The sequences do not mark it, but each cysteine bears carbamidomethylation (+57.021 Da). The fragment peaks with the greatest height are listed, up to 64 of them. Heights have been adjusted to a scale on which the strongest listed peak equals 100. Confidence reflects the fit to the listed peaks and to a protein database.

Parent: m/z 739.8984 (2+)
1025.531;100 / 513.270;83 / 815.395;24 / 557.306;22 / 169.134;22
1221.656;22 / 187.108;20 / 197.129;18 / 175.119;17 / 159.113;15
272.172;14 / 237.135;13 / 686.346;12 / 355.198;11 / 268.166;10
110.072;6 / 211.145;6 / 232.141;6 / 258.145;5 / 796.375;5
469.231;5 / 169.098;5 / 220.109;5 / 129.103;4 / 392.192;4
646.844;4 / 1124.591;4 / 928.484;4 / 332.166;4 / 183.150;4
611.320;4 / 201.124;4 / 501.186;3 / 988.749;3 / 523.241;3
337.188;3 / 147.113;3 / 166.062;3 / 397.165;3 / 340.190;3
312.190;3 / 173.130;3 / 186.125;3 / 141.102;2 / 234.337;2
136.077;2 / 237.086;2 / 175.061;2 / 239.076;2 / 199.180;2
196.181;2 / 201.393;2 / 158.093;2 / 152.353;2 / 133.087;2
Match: SVAPVPLEEPVEGR
Probability correct: 99%
Calculated mass: 1477.7777 Da; Matched intensity: 80%; Protein: A disintegrin and metalloproteinase with thrombospondin motifs 19 (ADAMTS19, Q8TE59); Location: 91-104; Observed mass: 1477.782 Da
Fragment ions:
158.093: y1-17
159.113: a2
169.098: b2-18
169.134: int(PV-28)
175.119: y1
183.150: int(PL-28)
187.108: b2
197.129: int(PV)
211.145: int(PL)
232.141: y2
258.145: b3
268.166: int(VAP)
337.188: b4-18
340.190: int(PLE)
355.198: b4
469.231: int(PLEE)
513.270: y9(2+)
557.306: y5
611.320: y11(2+)
646.844: y12(2+)
686.346: y6
815.395: y7
928.484: y8
1025.531: y9
1124.591: y10
1221.656: y11

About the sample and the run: Source species: Homo sapiens. The proteins were cleaved with trypsin. Fragmentation method: HCD.